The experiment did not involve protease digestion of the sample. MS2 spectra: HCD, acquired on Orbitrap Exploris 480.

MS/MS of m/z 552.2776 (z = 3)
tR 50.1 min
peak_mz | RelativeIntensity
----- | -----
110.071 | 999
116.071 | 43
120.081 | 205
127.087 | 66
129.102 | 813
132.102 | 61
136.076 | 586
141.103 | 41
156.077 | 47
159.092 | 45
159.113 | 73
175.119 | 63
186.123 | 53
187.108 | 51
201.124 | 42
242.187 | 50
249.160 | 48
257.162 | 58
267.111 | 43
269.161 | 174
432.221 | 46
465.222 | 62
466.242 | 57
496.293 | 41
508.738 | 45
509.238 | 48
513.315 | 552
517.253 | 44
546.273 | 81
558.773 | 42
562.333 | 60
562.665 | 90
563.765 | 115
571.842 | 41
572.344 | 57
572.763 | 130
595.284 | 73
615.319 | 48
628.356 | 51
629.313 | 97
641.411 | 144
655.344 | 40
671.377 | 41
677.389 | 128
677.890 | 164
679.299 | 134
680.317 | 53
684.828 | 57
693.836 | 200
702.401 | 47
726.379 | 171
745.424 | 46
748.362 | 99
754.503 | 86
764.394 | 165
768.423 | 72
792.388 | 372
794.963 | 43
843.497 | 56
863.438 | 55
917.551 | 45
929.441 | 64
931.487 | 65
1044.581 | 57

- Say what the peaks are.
  immonium H 110.071, a1 116.071, y1 132.102, immonium Y 136.076, internal EH 267.111, y2 269.161, y7(2+) 432.221, b7(2+) 465.222, internal IHSQ 466.242, b8(2+) 508.738, b8(2+)+i 509.238, precursor-18(3+) 546.273, b9-18(2+) 563.765, b9(2+) 572.763, b10(2+) 629.313, b5 679.299, b11-18(2+) 684.828, b11(2+) 693.836, y6 726.379, a6 764.394, b6 792.388, y7 863.438, b7 929.441

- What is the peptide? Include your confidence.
  [+42.0106]-TDRYTIHSQLEHL (99%)

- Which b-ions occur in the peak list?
  b5, b6, b7, b8, b9, b10 and b11.